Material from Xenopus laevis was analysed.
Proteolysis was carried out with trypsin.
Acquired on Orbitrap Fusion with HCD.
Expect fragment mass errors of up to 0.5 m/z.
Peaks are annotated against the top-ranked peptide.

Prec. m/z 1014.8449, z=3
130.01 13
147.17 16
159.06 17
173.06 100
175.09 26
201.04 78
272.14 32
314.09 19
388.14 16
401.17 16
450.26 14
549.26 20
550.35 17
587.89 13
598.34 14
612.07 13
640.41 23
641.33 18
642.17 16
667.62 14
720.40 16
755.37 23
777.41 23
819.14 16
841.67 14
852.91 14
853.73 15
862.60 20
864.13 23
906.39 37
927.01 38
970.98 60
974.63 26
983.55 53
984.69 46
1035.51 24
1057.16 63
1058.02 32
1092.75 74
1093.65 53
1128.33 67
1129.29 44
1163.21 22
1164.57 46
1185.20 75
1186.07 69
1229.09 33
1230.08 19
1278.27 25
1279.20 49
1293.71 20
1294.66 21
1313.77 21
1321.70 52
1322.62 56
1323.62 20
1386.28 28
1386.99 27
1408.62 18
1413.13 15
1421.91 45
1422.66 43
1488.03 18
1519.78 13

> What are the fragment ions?
y1 +R at 175.09, y3 +FK at 450.26, y4 +V at 549.26, y14^2 at 819.14, y15^2 +S at 862.60, y16^2 +E at 927.01, y17^2 +L at 983.55, y18^2 +F at 1057.16, y19^2 +A at 1092.75, y20^2 +A at 1128.33, y21^2 +N at 1185.20, y22^2 +W at 1278.27, y23^2 +S at 1321.70, y24^2 +E at 1386.28, y25^2 +A at 1421.91, b2 +SL at 201.04, b3 +A at 272.14, b4 +E at 401.17, y17-H2O^2 at 974.63, a2 at 173.06, b16^2 or y15-H2O^2 at 853.73, immonium W at 159.06

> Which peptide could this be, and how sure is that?
  SLAESWNAAFLESTAKENQTTVDVFKR	0.99

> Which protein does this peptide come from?
GTP-binding protein Rheb (rheb.L, Q7ZYE5), residues 136 to 162.

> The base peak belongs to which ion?
The ion a2 accounts for m/z 173.06: the first 2 residues (SL), charge 1+, minus CO.

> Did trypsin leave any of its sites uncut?
The number of missed sites is 2: after K16 and K26.

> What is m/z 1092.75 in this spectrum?
That peak, m/z 1092.75, is y19^2: the last 19 residues (AFLESTAKENQTTVDVFKR), charge 2+.